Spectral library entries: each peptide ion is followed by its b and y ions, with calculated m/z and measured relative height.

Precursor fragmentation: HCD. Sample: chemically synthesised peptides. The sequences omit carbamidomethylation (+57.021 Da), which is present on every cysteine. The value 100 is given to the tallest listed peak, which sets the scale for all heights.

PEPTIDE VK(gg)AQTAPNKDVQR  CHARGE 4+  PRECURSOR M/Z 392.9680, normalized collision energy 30
* {175.1190, 9} y1
* {286.1594, 9} y7 3+
* {303.1775, 7} y2
* {323.1876, 6} y5 2+
* {342.2136, 4} b2
* {380.2090, 19} y6 2+
* {402.2459, 18} y3
* {413.2507, 4} b3
* {428.7354, 100} y7 2+
* {464.2540, 16} y8 2+
* {514.7778, 5} y9 2+
* {517.2729, 35} y4
* {541.3093, 5} b4
* {578.8071, 4} y10 2+
* {614.3256, 7} y11 2+
* {642.3569, 12} b5
* {645.3679, 29} y5
* {759.4108, 32} y6
* {856.4636, 13} y7

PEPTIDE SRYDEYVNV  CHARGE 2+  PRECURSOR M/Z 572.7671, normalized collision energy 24
* {118.0863, 8} y1
* {232.1292, 52} y2
* {331.1976, 4} y3
* {407.6719, 8} b6 2+
* {457.2061, 12} b7 2+
* {514.2276, 6} b8 2+
* {522.2307, 4} b4
* {651.2733, 13} b5
* {814.3366, 61} b6
* {913.4050, 100} b7
* {1027.4480, 25} b8

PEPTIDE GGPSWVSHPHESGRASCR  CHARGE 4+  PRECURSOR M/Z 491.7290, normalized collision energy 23
* {115.0502, 8} b2
* {299.1350, 8} b4
* {386.1807, 27} y10 3+
* {431.8670, 12} y11 3+
* {460.8777, 27} y12 3+
* {485.2143, 4} b5
* {493.9005, 73} y13 3+
* {555.9269, 100} y14 3+
* {578.7675, 31} y10 2+
* {584.9376, 77} y15 3+
* {617.2885, 54} y16 3+
* {647.2969, 4} y11 2+
* {690.8129, 15} y12 2+
* {740.3471, 8} y13 2+

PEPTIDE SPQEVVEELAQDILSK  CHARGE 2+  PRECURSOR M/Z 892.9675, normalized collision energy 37
* {147.1128, 40} y1
* {185.0921, 40} b2
* {234.1448, 59} y2
* {313.1506, 26} b3
* {347.2289, 51} y3
* {442.1932, 100} b4
* {460.3130, 34} y4
* {541.2617, 30} b5
* {575.3399, 33} y5
* {640.3301, 7} b6
* {703.3985, 13} y6
* {769.3727, 5} b7
* {774.4356, 28} y7
* {887.5197, 14} y8
* {898.4153, 18} b8
* {1011.4993, 5} b9
* {1016.5623, 12} y9
* {1145.6049, 21} y10
* {1244.6732, 26} y11
* {1343.7417, 12} y12

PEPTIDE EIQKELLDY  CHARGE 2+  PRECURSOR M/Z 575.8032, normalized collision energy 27
* {182.0812, 88} y1
* {243.1339, 15} b2
* {297.1081, 100} y2
* {371.1925, 4} b3
* {410.1922, 10} y3
* {454.7398, 6} y7 2+
* {485.2662, 3} b8 2+
* {499.2875, 4} b4
* {511.2819, 2} y8 2+
* {523.2762, 3} y4
* {628.3301, 7} b5
* {652.3188, 2} y5
* {741.4141, 24} b6
* {780.4138, 26} y6
* {854.4982, 28} b7
* {908.4724, 40} y7
* {969.5251, 35} b8

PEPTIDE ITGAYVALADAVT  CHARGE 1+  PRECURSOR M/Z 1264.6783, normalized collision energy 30
* {215.1390, 5} b2
* {272.1605, 5} b3
* {343.1976, 20} b4
* {476.2351, 3} y5
* {506.2609, 24} b5
* {605.3293, 38} b6
* {676.3665, 100} b7
* {789.4505, 30} b8
* {860.4876, 16} b9
* {975.5146, 31} b10
* {1046.5516, 16} b11

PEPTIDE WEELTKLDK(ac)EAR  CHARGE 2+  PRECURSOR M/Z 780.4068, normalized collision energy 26
* {175.1190, 10} y1
* {246.1561, 27} y2
* {316.1292, 33} b2
* {445.1718, 52} b3
* {545.3042, 31} y4
* {558.2559, 11} b4
* {622.8459, 100} y10 2+
* {660.3311, 46} y5
* {687.3672, 44} y11 2+
* {773.4152, 65} y6
* {900.4825, 21} b7
* {901.5101, 68} y7
* {1002.5579, 79} y8
* {1015.5095, 21} b8
* {1115.6418, 30} y9
* {1244.6844, 39} y10